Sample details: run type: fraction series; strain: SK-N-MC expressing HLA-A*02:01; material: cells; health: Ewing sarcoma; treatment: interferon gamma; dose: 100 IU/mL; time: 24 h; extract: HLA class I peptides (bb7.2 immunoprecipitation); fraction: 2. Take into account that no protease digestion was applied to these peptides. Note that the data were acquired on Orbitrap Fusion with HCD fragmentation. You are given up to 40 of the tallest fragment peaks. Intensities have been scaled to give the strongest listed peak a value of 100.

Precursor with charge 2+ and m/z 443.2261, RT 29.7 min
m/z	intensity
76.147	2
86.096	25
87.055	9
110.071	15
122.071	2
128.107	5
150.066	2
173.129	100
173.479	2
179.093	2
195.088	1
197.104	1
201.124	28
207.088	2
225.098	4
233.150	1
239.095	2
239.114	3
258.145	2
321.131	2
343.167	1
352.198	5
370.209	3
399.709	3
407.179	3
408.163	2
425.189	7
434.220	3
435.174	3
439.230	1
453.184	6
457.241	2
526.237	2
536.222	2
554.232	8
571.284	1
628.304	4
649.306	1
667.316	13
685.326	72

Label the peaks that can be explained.
* 233.150 = y2
* 370.209 = y3
* 457.241 = y4
* 571.284 = y5
* 628.304 = y6
* 685.326 = y7
* 343.167 = y7++
* 399.709 = y8++
* 201.124 = b2
* 258.145 = b3
* 352.198 = y3-H2O
* 439.230 = y4-H2O
* 667.316 = y7-H2O
* 173.129 = a2
* 434.220 = p-H2O++
* 197.104 = internal SH-CO
* 207.088 = internal SH-H2O
* 225.098 = internal SH
* 239.114 = internal HT
* 86.096 = immonium L/I
* 87.055 = immonium N
* 110.071 = immonium H

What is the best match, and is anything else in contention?
SLGGNSHTL
Confidence: 0.99
Alternative assignments: none close

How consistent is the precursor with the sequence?
By calculation the m/z is 443.2249, which means an error of +2.8 ppm.

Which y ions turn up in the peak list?
y2, y3, y4, y5, y6, y7 and y8.

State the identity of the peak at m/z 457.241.
You are looking at y4 at m/z 457.241, which corresponds to the last 4 residues (SHTL), charge 1+.